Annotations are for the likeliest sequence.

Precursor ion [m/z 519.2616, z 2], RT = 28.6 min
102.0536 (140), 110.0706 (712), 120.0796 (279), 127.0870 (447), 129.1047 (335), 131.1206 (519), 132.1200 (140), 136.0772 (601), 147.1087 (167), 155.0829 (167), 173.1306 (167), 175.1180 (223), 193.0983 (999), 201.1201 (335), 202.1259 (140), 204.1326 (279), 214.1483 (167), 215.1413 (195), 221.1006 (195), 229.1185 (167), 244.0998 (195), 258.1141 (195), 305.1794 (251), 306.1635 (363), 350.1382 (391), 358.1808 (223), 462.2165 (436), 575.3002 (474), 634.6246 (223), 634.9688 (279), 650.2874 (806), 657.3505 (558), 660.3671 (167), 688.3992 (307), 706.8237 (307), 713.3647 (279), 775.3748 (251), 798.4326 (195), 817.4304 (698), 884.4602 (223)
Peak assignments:
ion	m/z
y_4	462.2165
y_5 +I	575.3002
y_6 +L	688.3992
y_7 +E	817.4304
b_3 +GYE	350.1382
y_2-NH3	201.1201
a_2	193.0983
immonium E	102.0536
immonium Y	136.0772
What it could be:
* GYELIDEAK [50%]
* GYEIIDEAK [50%]
Measured neutral mass: 1036.509 Da

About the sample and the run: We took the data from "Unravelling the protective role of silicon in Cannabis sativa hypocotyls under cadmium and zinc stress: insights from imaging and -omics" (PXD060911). Species of origin: Cannabis sativa. Recorded for this sample: material: hypocotyl; treatment: cadmium + silicon. Digestion of the proteins employed trypsin. Spectra were acquired by CID fragmentation; the instrument was TripleTOF 6600.